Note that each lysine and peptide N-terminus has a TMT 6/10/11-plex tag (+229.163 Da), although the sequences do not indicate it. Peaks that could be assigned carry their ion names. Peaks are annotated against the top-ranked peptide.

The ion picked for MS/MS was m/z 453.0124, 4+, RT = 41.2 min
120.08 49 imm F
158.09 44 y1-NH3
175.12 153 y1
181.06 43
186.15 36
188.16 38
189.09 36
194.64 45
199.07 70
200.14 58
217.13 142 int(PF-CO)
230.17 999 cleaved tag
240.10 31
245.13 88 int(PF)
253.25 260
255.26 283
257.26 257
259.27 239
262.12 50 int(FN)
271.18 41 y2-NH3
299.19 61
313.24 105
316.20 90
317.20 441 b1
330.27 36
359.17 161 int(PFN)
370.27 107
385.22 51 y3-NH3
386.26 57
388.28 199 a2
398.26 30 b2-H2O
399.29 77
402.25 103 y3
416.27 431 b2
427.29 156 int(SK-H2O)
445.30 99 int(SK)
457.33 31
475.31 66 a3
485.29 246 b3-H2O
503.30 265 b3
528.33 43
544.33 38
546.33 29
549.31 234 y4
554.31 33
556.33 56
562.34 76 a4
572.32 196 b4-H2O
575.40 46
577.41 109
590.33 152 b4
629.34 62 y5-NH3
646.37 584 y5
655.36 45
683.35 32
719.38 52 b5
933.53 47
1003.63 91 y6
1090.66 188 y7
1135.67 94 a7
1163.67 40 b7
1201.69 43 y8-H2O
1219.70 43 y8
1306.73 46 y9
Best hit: SVSSESKPFNLR
Estimated probability: 99%
Modifications: only the fixed ones
Elemental formula: C74[13C]8H135N19[15N]2O24
Theoretical neutral mass: 1808.0198 Da
Precursor error: +0.4 ppm
Backbone bonds with an ion: 10 of 11
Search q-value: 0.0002
From protein: Cupin type-1 domain-containing protein (KIW84_056028, A0A9D4X1R0)
Organism: Pisum sativum
Precursor neutral mass: 1808.020 Da

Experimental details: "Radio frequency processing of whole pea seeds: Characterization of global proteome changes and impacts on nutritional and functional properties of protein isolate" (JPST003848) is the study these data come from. Derived from Lathyrus oleraceus subsp. oleraceus. Enzymatic digestion was performed using trypsin. The mass spectrometer used for acquisition was Q Exactive.